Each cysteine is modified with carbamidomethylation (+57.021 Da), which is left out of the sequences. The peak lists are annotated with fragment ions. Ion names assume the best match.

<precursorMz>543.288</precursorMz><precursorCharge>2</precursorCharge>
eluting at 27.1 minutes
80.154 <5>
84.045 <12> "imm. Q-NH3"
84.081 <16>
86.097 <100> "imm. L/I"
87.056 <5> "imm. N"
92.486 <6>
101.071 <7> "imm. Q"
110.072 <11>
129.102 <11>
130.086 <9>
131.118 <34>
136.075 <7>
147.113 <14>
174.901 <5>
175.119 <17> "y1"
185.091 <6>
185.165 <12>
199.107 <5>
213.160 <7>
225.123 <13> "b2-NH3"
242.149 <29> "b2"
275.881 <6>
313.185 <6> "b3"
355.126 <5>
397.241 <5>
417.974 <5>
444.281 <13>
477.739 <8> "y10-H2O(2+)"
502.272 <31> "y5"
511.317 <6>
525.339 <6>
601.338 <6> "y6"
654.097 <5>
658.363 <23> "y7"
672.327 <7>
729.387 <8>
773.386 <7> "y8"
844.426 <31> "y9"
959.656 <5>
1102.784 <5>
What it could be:
- LQADGVGGVNR 99%
Chemical formula: C44H76N16O16; Explained intensity: 57%; Backbone bonds with an ion: 6 of 10; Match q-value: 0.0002; From protein: Mitochondrial basic amino acids transporter (SLC25A29, A0A671TNL1); Position in protein: 221-231; Organism: Sparus aurata; Measured neutral mass: 1084.561 Da; Residues the ladder does not order: L1-Q2, G7-N10

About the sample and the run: The material is from Sparus aurata. Sample conditions: material: liver; trial: overcrowding; time: 54 days. Cleavage enzyme: trypsin. MS used: Q Exactive.